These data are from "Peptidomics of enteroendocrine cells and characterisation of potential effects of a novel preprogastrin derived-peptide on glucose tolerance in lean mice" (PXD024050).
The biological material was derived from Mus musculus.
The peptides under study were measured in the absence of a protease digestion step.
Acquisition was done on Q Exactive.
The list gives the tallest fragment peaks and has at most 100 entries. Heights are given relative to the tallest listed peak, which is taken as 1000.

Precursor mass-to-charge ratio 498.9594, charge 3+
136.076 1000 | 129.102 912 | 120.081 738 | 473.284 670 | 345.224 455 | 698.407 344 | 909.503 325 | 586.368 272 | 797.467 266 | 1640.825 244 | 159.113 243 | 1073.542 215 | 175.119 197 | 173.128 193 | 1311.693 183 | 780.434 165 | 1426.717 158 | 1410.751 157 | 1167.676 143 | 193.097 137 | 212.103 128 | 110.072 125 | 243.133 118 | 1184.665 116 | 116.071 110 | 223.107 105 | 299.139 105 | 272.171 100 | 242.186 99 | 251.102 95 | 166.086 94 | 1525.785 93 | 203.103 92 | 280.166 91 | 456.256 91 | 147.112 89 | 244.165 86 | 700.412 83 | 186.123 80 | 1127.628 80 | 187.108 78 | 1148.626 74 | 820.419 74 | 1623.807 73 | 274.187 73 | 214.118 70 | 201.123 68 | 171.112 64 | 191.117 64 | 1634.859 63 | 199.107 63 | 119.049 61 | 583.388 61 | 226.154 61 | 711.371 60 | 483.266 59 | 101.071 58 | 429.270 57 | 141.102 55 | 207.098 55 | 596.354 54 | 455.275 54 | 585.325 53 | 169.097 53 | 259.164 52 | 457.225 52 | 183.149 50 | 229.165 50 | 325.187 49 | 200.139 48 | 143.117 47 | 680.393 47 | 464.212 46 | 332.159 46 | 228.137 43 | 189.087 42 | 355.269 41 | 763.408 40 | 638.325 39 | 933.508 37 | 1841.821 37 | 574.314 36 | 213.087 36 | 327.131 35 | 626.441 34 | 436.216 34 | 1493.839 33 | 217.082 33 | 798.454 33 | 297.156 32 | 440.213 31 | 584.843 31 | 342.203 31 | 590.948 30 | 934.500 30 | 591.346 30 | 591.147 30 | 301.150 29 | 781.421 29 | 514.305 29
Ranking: {"LKLEVDPNIQAVR": "99%"}
Modified residues: none
Formula: C66H115N19O20
Mass error: -0.1 ppm
Bond coverage: 10 of 12
From protein: Keratin, type II cytoskeletal 8 (Krt8, P11679)
Protein positions: 82-94
Neutral mass: 1493.856 Da
Assigned peaks: y1 = 175.119, y2 = 274.187, y3 = 345.224, y4 = 473.284, y5 = 586.368, y6 = 700.412, y7 = 797.467, b2 = 242.186, b3 = 355.269, b5 = 583.388, b6 = 698.407, b8 = 909.503, y4-H2O = 455.275, y4-NH3 = 456.256, y7-NH3 = 780.434, b6-H2O = 680.393, int PNI = 325.187, int DPN = 327.131, int LEV = 342.203, int DPNI = 440.213, int LEVD = 457.225, immonium Q = 101.071